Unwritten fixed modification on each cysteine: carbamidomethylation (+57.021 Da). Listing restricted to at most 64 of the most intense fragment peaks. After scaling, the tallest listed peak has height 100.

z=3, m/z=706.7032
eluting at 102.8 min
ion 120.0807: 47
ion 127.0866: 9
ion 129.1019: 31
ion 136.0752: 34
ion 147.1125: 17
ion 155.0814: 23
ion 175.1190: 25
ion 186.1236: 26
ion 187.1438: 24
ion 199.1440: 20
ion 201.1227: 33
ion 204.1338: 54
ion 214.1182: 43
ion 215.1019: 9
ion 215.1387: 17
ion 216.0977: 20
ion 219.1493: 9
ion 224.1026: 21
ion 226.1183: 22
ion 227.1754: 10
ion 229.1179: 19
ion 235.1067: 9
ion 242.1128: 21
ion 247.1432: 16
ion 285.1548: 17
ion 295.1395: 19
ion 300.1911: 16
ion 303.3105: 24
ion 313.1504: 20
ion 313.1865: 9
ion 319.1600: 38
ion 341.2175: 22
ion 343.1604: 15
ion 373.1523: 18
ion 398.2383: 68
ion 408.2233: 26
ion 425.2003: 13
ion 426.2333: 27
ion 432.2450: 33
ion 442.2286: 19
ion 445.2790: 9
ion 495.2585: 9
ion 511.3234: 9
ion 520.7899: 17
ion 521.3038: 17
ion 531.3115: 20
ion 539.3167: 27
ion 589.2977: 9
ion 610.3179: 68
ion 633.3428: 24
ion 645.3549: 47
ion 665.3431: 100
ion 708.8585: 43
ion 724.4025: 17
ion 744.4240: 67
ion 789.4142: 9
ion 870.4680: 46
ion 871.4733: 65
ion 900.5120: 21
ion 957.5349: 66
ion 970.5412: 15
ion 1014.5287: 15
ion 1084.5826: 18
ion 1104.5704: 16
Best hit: GPSALLYSPGAM[Oxidation]GGVVNVLDGK
Chance of being right: 99%
Cleavages seen: 17 of 21
Precursor neutral mass: 2117.088 Da
Residues whose order the peaks leave open: G1-P2, P9-A11, G14-V15
Fragment ions: 147.1125 is y1; 204.1338 is y2; 319.1600 is y3; 432.2450 is y4; 531.3115 is y5; 645.3549 is y6; 744.4240 is y7; 900.5120 is y9; 957.5349 is y10; 1104.5704 is y11; 665.3431 is y14²⁺; 708.8585 is y15²⁺; 155.0814 is b2; 242.1128 is b3; 313.1504 is b4; 426.2333 is b5; 539.3167 is b6; 789.4142 is b8; 1014.5287 is b11; 129.1019 is y1-H2O; 186.1236 is y2-H2O; 633.3428 is y14-CH4SO²⁺; 224.1026 is b3-H2O; 295.1395 is b4-H2O; 408.2233 is b5-H2O; 521.3038 is b6-H2O; 127.0866 is a2; 214.1182 is a3; 285.1548 is a4; 511.3234 is a6; 199.1440 is int(VV); 201.1227 is int(LD-CO); 226.1183 is int(PGA); 227.1754 is int(LL); 229.1179 is int(LD); 313.1865 is int(VVN); 373.1523 is int(PGAM[Oxidation]); 136.0752 is immonium Y
Likely also present: VDLNVFLPDGPPK (2+), giving 215.1019 is b2; 341.2175 is y3; 398.2383 is y4; 442.2286 is b4; 610.3179 is y6; 870.4680 is y8

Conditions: The digestion used trypsin. These spectra were measured on Q Exactive HF.